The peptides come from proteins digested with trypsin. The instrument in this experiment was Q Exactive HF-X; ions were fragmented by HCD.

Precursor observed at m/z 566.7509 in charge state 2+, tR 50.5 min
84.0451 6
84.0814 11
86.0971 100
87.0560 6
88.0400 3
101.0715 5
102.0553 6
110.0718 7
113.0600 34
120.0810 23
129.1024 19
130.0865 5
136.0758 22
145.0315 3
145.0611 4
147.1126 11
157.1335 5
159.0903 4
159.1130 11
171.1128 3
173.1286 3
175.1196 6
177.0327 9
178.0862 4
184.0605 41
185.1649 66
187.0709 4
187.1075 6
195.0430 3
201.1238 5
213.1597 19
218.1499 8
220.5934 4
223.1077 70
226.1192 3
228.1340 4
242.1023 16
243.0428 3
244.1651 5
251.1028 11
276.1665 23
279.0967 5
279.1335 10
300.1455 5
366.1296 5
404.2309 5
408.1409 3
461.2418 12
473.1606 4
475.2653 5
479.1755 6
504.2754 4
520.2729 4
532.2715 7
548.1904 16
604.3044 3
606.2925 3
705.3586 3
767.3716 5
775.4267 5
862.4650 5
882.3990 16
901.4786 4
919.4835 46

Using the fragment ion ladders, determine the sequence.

The 2+ precursor at m/z 566.7509 corresponds to a neutral mass of 1131.487 Da.

y series, read from the C-terminus, starting from water plus a proton (19.018):
y1 147.1126: +128.0948 = K
y2 218.1499: +71.0373 = A
y3 404.2309: +186.0810 = W
y4 475.2653: +71.0344 = A
y5 604.3044: +129.0391 = E
y6 767.3716: +163.0672 = Y
y7 882.3990: +115.0274 = D
Remaining mass between the last y ion and MH+: 250.10 = possibly C + F, or S + Y

From the N-terminus, the b series, with one proton (1.007) as its origin:
b2 251.1028: +250.0955 = possibly C + F, or S + Y
b3 366.1296: +115.0268 = D

The steps fix [250.0955 Da]DYEAWAK, where a mass stands for residues that they leave open.

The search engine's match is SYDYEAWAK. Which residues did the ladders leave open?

250.0955 = SY (calculated 250.095)
The whole peptide comes to 1131.487 Da, against 1131.487 measured.

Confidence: near certain, 99%
Matched peaks: 147.1126 -> y1, 218.1499 -> y2, 404.2309 -> y3, 475.2653 -> y4, 604.3044 -> y5, 767.3716 -> y6, 882.3990 -> y7, 251.1028 -> b2, 366.1296 -> b3, 129.1024 -> y1-H2O, 130.0865 -> y1-NH3, 201.1238 -> y2-NH3, 223.1077 -> a2, 408.1409 -> int(DYE), 479.1755 -> int(DYEA), 84.0451 -> imm(E-H2O), 84.0814 -> imm(K-NH3), 88.0400 -> imm(D), 102.0553 -> imm(E), 136.0758 -> imm(Y), 159.0903 -> imm(W)